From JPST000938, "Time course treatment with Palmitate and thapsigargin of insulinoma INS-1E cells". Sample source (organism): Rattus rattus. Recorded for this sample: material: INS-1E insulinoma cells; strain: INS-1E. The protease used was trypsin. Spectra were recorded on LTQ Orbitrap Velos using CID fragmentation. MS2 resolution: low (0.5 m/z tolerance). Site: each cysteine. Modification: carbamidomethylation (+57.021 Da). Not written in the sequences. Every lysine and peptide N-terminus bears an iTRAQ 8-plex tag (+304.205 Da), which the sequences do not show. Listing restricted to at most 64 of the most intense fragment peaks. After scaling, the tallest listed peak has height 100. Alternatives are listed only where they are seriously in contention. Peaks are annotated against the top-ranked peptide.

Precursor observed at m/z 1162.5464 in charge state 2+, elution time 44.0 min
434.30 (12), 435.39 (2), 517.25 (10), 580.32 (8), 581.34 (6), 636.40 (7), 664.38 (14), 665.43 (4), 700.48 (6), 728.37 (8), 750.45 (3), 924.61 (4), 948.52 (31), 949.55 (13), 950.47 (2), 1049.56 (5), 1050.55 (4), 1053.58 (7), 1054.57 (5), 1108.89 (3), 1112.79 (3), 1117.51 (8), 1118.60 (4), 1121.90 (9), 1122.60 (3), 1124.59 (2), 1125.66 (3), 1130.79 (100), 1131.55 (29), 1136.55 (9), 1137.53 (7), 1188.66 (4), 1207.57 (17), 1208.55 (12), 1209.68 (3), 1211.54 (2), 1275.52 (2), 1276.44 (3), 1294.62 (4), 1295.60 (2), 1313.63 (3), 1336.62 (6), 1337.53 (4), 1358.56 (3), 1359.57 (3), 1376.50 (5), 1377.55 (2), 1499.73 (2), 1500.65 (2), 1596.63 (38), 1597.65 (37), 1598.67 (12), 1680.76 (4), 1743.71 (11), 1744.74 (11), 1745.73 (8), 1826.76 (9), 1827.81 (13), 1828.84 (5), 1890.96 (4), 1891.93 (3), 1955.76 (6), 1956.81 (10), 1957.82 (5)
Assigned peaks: y(5) (580.32); y(9) (948.52); y(10) (1049.56); y(11) (1136.55); y(12) (1207.57); y(13) (1336.62); y(14) (1499.73); y(15) (1596.63); y(16) (1743.71); y(17) (1890.96); b(1) (434.30); b(3) (728.37); b(6) (1117.51); b(7) (1188.66); b(8) (1275.52); b(9) (1376.50); b(9)-H2O (1358.56); a(3) (700.48); b(1) 13C (435.39); y(9) 13C (949.55); y(10) 13C (1050.55); y(11) 13C (1137.53); y(12) 13C (1208.55); y(13) 13C (1337.53); b(9)-H2O 13C (1359.57); b(9) 13C (1377.55); y(14) 13C (1500.65); y(15) 13C (1597.65); y(16) 13C (1744.74); y(17) 13C (1891.93)
Candidates:
#1 EM(ox)FPYEASTPTGISASCR, probability 99%
PTMs: oxidation on M2; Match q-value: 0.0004; From protein: Lamina-associated polypeptide 2, isoform beta (Tmpo, Q62733); Location: 346-363